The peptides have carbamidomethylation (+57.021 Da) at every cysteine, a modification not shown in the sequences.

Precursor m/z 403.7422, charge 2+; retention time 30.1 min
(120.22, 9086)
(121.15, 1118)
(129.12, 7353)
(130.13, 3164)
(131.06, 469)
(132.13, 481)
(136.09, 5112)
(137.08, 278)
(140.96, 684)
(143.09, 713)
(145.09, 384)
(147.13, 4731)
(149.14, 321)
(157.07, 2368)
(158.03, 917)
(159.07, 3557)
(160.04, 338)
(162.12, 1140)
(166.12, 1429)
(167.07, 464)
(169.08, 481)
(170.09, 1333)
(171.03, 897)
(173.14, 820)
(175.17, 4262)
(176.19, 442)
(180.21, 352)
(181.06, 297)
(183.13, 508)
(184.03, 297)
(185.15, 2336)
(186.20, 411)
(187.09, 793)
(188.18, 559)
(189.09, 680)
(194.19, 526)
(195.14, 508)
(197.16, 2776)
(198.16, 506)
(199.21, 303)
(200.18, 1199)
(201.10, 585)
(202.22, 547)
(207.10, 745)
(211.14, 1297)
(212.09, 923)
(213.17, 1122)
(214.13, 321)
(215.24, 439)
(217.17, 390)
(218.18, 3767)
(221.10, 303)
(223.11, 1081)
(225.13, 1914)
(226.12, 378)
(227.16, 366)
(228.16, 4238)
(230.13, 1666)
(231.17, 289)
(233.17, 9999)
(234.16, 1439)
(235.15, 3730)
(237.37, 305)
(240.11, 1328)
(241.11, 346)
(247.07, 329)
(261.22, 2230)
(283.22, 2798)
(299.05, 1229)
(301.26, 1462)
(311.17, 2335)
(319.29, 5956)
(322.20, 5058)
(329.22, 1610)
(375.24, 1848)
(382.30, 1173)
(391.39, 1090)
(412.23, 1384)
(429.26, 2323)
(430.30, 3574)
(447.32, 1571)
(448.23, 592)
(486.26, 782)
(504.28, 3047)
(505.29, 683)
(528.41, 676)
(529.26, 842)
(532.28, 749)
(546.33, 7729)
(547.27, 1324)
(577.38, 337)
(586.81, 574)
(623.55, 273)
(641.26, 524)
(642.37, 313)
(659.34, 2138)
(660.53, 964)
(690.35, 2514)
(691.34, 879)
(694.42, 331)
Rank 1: FLVQTAK
Estimated probability: 99%
Next best: none close
PTMs: none
Monoisotopic mass: 805.4698 Da
Precursor error: +0.1 ppm
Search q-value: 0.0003
Species: Mycolicibacterium smegmatis
Assignments:
y1-H2O 129.12
y1 147.13
y2-H2O 200.18
y2 218.18
a2 233.17
b2 261.22
y3 319.29
y4-H2O 429.26
y4 447.32
y4 isotope 448.23
y5-H2O 528.41
y5 546.33
y5 isotope 547.27
y6 659.34
y6 isotope 660.53

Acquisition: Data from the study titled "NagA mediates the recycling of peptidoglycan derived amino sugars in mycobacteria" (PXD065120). The sample was sourced from Mycolicibacterium smegmatis. Recorded for this sample: material: whole cells; medium: Middlebrook 7H9; time: mid-exponential phase (OD600 0.8); genotype: nagA deletion mutant. Digestion enzyme: trypsin. Spectra were acquired on Orbitrap Fusion. Low-resolution MS/MS; allow 0.5 m/z on fragment masses.